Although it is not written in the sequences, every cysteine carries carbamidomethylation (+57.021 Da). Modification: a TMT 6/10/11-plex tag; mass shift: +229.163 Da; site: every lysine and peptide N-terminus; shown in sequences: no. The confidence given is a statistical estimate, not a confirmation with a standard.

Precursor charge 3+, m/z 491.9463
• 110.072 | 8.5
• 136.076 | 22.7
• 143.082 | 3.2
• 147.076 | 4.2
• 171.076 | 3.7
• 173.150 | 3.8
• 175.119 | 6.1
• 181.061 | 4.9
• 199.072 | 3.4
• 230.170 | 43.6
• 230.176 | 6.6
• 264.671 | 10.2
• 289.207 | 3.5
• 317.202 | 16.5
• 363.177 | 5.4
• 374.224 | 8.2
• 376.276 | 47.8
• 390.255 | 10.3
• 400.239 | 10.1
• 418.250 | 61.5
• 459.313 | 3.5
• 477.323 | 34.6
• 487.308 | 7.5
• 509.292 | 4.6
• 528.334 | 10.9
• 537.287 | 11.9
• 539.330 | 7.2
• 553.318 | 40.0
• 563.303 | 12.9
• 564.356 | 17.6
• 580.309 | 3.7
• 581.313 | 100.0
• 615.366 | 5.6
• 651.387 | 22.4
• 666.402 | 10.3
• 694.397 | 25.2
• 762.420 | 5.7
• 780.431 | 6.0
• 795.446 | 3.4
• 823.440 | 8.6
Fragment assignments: 376.276 y(1) | 477.323 y(2) | 564.356 y(3) | 651.387 y(4) | 780.431 y(5) | 317.202 b(1) | 418.250 b(2) | 581.313 b(3) | 694.397 b(4) | 823.440 b(5) | 459.313 y(2)-H2O | 762.420 y(5)-H2O | 400.239 b(2)-H2O | 563.303 b(3)-H2O | 289.207 a(1) | 390.255 a(2) | 553.318 a(3) | 666.402 a(4) | 795.446 a(5) | 136.076 imm(Y) | 230.170 cleaved tag
Match: STYIESSTK
Confidence: 99%
Bond coverage: 8 of 8
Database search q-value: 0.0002
Source protein: Putative lipid scramblase CLPTM1 (CLPTM1, O96005)
Protein positions: 461-469
Neutral mass: 1472.817 Da
Order not fixed by the main ion series: none

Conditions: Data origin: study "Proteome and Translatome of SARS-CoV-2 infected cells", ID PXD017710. The sample derives from Homo sapiens. The protein sample was treated with trypsin for digestion. Acquisition: HCD on Q Exactive HF.